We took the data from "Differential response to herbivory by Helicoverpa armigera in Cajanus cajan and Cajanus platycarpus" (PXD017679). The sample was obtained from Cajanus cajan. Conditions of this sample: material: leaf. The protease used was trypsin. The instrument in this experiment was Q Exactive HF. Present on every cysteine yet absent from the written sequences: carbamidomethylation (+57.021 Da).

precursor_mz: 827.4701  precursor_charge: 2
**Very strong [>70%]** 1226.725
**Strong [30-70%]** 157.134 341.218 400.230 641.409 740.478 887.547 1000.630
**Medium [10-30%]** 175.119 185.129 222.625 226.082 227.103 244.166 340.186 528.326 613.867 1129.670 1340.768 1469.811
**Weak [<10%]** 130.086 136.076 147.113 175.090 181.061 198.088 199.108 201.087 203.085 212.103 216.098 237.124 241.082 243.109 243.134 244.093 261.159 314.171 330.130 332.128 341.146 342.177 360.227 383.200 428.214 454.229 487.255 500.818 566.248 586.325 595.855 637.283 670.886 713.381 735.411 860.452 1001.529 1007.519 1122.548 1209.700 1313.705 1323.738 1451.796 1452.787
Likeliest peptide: AIENPELFVLKPQR
ID confidence: very strong
Formula: C76H124N20O21
Mass error: +0.4 ppm
Intensity explained: 81%
Backbone bonds with an ion: 11 of 13
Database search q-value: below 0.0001
From protein: Glutathione synthetase (KK1_010506, A0A151TW22)
Location: 380-393
Peak annotations:
157.134 a_2
175.119 y_1
185.129 b_2
199.108 internal PE-CO
212.103 internal NP
216.098 internal EN-CO
226.082 internal EN-H2O
227.103 internal PE
243.134 internal IE
244.093 internal EN
261.159 internal LF
314.171 b_3
340.186 internal PEL
341.146 internal ENP
360.227 internal LFV
383.200 y_3-NH3
400.230 y_3
428.214 b_4
454.229 internal IENP
487.255 internal PELF
500.818 y_8^2
528.326 y_4
586.325 internal PELFV
613.867 y_10^2
637.283 b_6-NH3
641.409 y_5
670.886 y_11^2
735.411 y_12^2
740.478 y_6
887.547 y_7
1000.630 y_8
1129.670 y_9
1209.700 y_10-NH3
1226.725 y_10
1323.738 y_11-NH3
1340.768 y_11
1451.796 y_12-H2O
1452.787 y_12-NH3
1469.811 y_12
Probably co-isolated: MAEEADFFGDTVPPK, charge 2, m/z 827.38; its peaks: y_1 147.113, b_2 203.085, y_2 244.166, b_3 332.128, y_3 341.218, y_7 713.381, y_8 860.452, y_9 1007.519, y_10 1122.548